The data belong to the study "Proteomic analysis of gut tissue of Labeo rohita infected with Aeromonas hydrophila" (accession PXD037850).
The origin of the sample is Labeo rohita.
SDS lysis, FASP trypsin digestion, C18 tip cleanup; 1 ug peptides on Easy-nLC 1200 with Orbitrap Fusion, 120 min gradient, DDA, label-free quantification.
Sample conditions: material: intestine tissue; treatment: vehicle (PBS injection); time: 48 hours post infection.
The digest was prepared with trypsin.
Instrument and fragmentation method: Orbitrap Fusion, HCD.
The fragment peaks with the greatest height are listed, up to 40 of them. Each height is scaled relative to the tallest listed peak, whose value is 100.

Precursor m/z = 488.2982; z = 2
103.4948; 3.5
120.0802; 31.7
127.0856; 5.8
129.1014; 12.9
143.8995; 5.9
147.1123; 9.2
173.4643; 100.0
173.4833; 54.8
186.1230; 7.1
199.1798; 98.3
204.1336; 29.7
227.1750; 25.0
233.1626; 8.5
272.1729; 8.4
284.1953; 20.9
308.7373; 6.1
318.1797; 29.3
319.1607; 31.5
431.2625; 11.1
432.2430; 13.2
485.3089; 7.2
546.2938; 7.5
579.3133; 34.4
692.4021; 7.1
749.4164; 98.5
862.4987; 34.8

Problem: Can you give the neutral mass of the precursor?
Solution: Take the m/z, subtract 1.00728, multiply what remains by 2, and you get 974.582 Da.

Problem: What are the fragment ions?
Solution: y1 (147.1123), y2 (204.1336), y3 (319.1607), y4 (432.2430), y5 (579.3133), y6 (692.4021), y7 (749.4164), y8 (862.4987), b2 (227.1750), b3 (284.1953), y1-H2O (129.1014), y2-H2O (186.1230), a2 (199.1798), int(GLF) (318.1797), int(LGLF) (431.2625), F immonium (120.0802)

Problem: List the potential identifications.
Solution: ILGLFIDGK 99%

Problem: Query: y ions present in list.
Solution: y1, y2, y3, y4, y5, y6, y7 and y8.

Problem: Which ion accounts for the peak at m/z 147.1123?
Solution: The peak at m/z 147.1123 belongs to y1, i.e. the last residue (K), charge 1+.

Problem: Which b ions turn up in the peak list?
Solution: b2 and b3.

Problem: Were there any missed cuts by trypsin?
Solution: None.